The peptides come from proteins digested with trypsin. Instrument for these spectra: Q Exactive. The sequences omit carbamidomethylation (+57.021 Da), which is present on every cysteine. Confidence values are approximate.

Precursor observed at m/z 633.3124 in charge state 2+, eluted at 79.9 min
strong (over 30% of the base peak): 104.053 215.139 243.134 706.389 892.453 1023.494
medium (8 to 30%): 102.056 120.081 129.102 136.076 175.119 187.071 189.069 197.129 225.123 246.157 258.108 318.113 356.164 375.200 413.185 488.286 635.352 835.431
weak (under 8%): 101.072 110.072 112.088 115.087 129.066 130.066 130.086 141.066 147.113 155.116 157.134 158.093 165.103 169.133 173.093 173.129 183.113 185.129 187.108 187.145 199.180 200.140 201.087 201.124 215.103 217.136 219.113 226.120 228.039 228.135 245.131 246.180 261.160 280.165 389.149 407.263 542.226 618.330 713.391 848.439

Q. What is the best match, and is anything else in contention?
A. ELMGEAFLEAR
Probability correct: 99%

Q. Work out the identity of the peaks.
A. [(102.056, "a(1)"), (104.053, "imm(M)"), (112.088, "imm(R-NH3)"), (120.081, "imm(F)"), (158.093, "y(1)-NH3"), (173.093, "internal EA-CO"), (175.119, "y(1)"), (187.071, "internal GE"), (189.069, "internal MG"), (201.087, "internal EA"), (215.139, "a(2)"), (217.136, "internal LM-CO"), (219.113, "internal AF"), (225.123, "b(2)-H2O"), (243.134, "b(2)"), (245.131, "internal LM"), (246.157, "y(2)"), (258.108, "internal GEA"), (261.160, "internal FL"), (318.113, "internal MGE"), (356.164, "b(3)-H2O"), (375.200, "y(3)"), (389.149, "internal MGEA"), (413.185, "b(4)-H2O"), (488.286, "y(4)"), (542.226, "b(5)-H2O"), (618.330, "y(5)-NH3"), (635.352, "y(5)"), (706.389, "y(6)"), (835.431, "y(7)"), (892.453, "y(8)"), (1023.494, "y(9)")]

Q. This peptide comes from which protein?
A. 4-carboxymuconolactone decarboxylase (Pden_3215, A1B702), residues 13 to 23.

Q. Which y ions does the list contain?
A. y1, y2, y3, y4, y5, y6, y7, y8 and y9.